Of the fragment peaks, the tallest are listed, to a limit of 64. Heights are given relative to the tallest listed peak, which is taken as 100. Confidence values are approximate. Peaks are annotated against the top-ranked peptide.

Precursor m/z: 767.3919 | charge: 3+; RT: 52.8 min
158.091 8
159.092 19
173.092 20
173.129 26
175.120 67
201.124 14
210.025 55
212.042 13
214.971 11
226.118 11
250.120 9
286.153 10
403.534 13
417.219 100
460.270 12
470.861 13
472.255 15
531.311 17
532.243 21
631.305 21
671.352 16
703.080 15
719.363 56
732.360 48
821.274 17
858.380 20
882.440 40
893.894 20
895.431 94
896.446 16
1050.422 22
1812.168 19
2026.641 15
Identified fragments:
y1-NH3: 158.09
b2: 173.09
int. SL-CO: 173.13
y1: 175.12
int. SL: 201.12
y2-NH3: 286.15
y4: 417.22
b5-H2O: 472.26
y5: 532.24
y6: 631.31
b8-H2O: 671.35
y7: 732.36
y8: 895.43
Possible peptides: {"TAFGLGAAATAVSSSLYTVDGGQR": 0.90}
Modifications: none; Calculated monoisotopic mass: 2299.1444 Da; Mass error: +4.1 ppm; Bond coverage: 7 of 23; Protein match: Prohibitin (LOC100777248, I1JW13); Location: 17-40; Order not shown by the fragments: T1-A2, F3-L16, G21-Q23

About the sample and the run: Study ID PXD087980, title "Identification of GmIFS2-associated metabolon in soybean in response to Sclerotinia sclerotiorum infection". The biological source of the sample is Glycine max. Sample details: strain: Williams 82; material: stem; genotype: GmIFS2-YFP transgenic; treatment: Sclerotinia sclerotiorum infection; extract: anti-GFP co-immunoprecipitation. Digested with trypsin. The peptides were measured on Q Exactive.